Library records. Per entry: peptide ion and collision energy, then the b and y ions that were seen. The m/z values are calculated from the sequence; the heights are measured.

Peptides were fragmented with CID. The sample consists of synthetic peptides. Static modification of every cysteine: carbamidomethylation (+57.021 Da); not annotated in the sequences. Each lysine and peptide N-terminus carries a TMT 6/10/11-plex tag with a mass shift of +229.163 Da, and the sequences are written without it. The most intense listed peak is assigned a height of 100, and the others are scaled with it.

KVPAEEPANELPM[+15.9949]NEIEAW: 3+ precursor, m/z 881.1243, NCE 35
343.75 2 b2^2+
405.18 1 y3
492.32 1 b5^2+
556.84 8 b6^2+
640.88 4 b8^2+
647.30 2 y5
697.91 5 b9^2+
761.35 2 y6
762.43 11 b10^2+
783.55 3 b3
818.97 100 b11^2+
854.59 4 b4
867.50 2 b12^2+
941.01 4 b13^2+
998.03 4 b14^2+
1005.43 31 y8
1062.56 15 b15^2+
1118.52 15 y9
1119.10 11 b16^2+
1183.62 16 b17^2+
1219.14 11 b18^2+
1247.56 2 y10
1529.69 1 y13

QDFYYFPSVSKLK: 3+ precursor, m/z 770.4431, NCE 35
358.23 8 b1
376.28 42 y1
467.33 17 y4^2+
473.26 58 b2
489.36 17 y2
560.38 25 y6^2+
608.91 100 y7^2+
620.32 25 b3
682.44 42 y8^2+
783.39 25 b4
845.50 17 y10^2+
846.62 17 y3
910.98 17 b11^2+
919.04 42 y11^2+
933.65 25 y4
946.45 33 b5
967.53 33 b12^2+
976.55 17 y12^2+
1032.72 8 y5
1093.52 42 b6
1216.80 33 y7
1363.87 8 y8

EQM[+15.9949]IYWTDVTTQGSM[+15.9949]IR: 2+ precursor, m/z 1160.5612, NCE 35
909.45 2 y8
910.45 5 b5
1008.51 7 y9
1096.53 100 b6
1224.59 2 y11
1312.61 7 b8
1410.67 5 y12
1411.68 2 b9
1573.73 2 y13

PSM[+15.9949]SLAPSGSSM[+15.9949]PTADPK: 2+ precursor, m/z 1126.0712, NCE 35
376.28 3 y1
473.33 100 y2
588.36 3 y3
648.32 2 b4
761.41 7 b5
832.44 19 b6
857.49 7 y6
1016.53 2 b8
1073.55 1 b9
1160.58 1 b10
1235.61 1 y10
1247.61 2 b11
1394.65 5 b12
1419.70 11 y12
1490.74 3 y13
1491.70 2 b13
1592.75 1 b14
1663.79 2 b15
1778.81 42 b16

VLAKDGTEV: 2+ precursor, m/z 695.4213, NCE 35
329.24 9 b1
435.81 6 b4^2+
442.32 6 b2
493.33 100 b5^2+
513.36 4 b3
521.84 4 b6^2+
572.36 7 b7^2+
636.88 46 b8^2+
877.48 4 y6
948.52 7 y7
1061.60 13 y8